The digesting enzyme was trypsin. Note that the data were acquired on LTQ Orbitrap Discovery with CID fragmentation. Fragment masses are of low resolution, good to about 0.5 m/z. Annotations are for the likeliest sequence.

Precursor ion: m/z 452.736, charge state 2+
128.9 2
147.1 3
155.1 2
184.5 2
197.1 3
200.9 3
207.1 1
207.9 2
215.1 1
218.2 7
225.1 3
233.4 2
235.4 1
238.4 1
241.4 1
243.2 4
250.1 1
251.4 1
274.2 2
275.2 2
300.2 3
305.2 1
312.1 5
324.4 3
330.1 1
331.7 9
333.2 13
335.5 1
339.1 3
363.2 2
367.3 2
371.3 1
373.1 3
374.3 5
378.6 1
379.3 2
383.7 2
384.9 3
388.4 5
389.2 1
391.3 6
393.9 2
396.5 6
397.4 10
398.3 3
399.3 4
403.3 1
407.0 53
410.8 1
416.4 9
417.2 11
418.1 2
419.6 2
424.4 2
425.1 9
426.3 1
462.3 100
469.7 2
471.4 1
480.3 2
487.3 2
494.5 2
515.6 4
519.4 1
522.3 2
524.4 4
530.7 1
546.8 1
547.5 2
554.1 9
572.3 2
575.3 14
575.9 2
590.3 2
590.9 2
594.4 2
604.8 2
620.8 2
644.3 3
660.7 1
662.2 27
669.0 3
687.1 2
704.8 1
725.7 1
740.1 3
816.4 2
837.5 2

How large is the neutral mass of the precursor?
It comes to 903.457 Da, via (m/z − 1.00728) × 2.

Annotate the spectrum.
m/z 147.1: y1
m/z 218.2: y2
m/z 333.2: y3
m/z 462.3: y4
m/z 575.3: y5
m/z 662.2: y6
m/z 331.7: y6(2+)
m/z 243.2: b2
m/z 644.3: y6-H2O
m/z 225.1: b2-H2O
m/z 312.1: b3-H2O
m/z 425.1: b4-H2O

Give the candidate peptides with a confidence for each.
EISIEDAK
Confidence: very high, 99%

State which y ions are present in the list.
y1, y2, y3, y4, y5 and y6.